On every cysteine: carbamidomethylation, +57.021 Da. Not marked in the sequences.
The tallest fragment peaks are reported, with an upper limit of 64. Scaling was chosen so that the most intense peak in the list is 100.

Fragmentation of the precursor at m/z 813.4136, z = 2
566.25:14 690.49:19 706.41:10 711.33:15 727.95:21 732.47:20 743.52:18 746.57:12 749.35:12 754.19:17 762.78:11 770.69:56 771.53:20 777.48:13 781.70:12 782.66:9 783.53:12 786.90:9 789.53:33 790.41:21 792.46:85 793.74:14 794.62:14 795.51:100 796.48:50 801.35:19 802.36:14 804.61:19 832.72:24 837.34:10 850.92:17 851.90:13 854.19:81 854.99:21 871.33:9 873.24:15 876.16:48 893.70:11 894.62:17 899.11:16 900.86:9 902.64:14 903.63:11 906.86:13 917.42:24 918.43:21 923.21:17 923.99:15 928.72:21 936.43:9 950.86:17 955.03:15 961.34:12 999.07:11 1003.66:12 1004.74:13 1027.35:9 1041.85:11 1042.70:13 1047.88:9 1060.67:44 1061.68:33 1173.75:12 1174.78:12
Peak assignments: {"y6": 690.49, "y7 +V": 789.53, "y8 +L": 902.64, "y9 +T": 1003.66, "y10 +G": 1060.67, "y11 +L": 1173.75, "b5": 566.25, "b8 +GTL": 837.34, "b9 +V": 936.43, "b7-H2O": 706.41, "p-H2O^2+": 804.61, "y7 iso1": 790.41, "y10 iso1": 1061.68}
Suggested sequence: DSSYLGTLVDDLVTK (confidence 0.90)
Calculated mass: 1624.8196 Da
Mass error: -4.3 ppm
Matched intensity: 19%
Protein: tRNA uridine 5-carboxymethylaminomethyl modification enzyme C-terminal subdomain domain-containing protein (CHLRE_10g428678v5, A0A2K3D9P2)
Species: Chlamydomonas reinhardtii
Residues whose order the peaks leave open: D1-Y4, D10-K15

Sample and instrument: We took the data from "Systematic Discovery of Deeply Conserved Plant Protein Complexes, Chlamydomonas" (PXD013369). Organism: Chlamydomonas reinhardtii. The sample: run type: fraction series; strain: UTEX 2337 (cell wall-less); material: whole cells; extract: nuclear extract (CelLytic PN kit); method: size exclusion fractionation (BioSep-SEC-s4000), Orbitrap Fusion; fraction: 34. The digest was prepared with trypsin. MS2 resolution: low (0.5 m/z tolerance).